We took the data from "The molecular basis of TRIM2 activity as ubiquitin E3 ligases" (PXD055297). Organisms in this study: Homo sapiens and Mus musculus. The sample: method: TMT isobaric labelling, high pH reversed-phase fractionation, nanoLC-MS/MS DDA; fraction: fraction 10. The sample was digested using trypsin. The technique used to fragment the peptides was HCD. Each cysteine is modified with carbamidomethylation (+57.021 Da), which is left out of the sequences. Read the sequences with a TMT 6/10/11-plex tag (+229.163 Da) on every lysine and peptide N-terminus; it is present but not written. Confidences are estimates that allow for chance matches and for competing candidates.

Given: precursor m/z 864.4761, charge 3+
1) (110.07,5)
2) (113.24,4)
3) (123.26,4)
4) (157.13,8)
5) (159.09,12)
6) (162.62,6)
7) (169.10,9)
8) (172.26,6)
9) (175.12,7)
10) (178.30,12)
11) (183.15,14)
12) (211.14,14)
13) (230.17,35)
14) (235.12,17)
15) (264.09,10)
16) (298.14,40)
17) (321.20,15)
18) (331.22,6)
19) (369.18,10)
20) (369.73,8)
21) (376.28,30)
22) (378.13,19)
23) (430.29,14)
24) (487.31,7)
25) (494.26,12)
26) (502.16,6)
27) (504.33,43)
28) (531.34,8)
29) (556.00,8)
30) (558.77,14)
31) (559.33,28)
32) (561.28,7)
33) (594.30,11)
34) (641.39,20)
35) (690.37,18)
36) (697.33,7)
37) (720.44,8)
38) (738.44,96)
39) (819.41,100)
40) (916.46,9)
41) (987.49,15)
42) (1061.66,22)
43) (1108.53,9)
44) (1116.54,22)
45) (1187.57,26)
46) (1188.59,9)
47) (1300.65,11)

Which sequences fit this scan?
TVEMEPAEAIETPLLPHQK
Match confidence: secure, 99%

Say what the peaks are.
ion	m/z
y1 +K	376.28
y2 +Q	504.33
y3 +H	641.39
y3^2+	321.20
y4 +P	738.44
y4^2+	369.73
y7 +PLL	1061.66
y7^2+	531.34
b1 +T	331.22
b2 +V	430.29
b3 +E	559.33
b4 +M	690.37
b5 +E	819.41
b6 +P	916.46
b7 +A	987.49
b8 +E	1116.54
b9 +A	1187.57
b10 +I	1300.65
y2-17	487.31
y4-18	720.44
int PA	169.10
int PL-28	183.15
int PL	211.14
int PH	235.12
int EPA	298.14
int PAEA	369.18
imm H	110.07
whole tag	230.17